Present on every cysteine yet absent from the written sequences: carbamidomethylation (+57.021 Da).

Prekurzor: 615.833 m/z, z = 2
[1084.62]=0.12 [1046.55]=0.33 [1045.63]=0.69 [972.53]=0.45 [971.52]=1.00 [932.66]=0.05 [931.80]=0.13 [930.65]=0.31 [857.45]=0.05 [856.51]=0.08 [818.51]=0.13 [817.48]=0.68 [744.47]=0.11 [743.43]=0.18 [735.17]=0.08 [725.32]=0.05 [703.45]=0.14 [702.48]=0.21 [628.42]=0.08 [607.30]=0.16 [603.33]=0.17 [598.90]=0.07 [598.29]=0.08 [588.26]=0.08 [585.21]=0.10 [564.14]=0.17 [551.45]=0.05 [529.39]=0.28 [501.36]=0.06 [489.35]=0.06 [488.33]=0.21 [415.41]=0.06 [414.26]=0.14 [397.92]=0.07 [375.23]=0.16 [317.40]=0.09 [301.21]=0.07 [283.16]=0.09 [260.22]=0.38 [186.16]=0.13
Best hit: GKDIDVDIDIK
Confidence: high, 99%
Modified residues: none | Share of listed intensity explained: 84% | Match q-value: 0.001 | From protein: Uncharacterized protein (ACA1_376780, L8HHM4) | Species: Acanthamoeba castellanii | Neutral mass: 1229.651 Da | Stretches of unproven order: G1-K2
Interpreted peaks: 260.22 -> y2, 375.23 -> y3, 488.33 -> y4, 603.33 -> y5, 702.48 -> y6, 817.48 -> y7, 930.65 -> y8, 1045.63 -> y9, 186.16 -> b2, 301.21 -> b3, 414.26 -> b4, 529.39 -> b5, 628.42 -> b6, 743.43 -> b7, 856.51 -> b8, 971.52 -> b9, 1084.62 -> b10, 283.16 -> b3-H2O, 725.32 -> b7-H2O, 501.36 -> a5, 489.35 -> y4 13C, 744.47 -> b7 13C, 818.51 -> y7 13C, 857.45 -> b8 13C, 931.80 -> y8 13C, 972.53 -> b9 13C, 1046.55 -> y9 13C

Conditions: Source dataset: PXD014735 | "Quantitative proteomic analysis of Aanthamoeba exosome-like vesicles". organism=Acanthamoeba castellanii. EVs isolated from cell-free PYG culture medium by centrifugation and exosome isolation reagent; 10 µg protein reduced, alkylated, trypsin digested in solution, desalted; nanoLC-LTQ-Orbitrap, CID, label-free. Conditions of this sample: strain: ATCC 30010; material: extracellular vesicles from culture supernatant; medium: PYG medium (proteose peptone yeast extract glucose); extract: exosome-like vesicle protein, trypsin digest, desalted. Proteins were digested with trypsin. How were the spectra acquired? On LTQ Orbitrap, using CID. Fragment masses are of low resolution, good to about 0.5 m/z.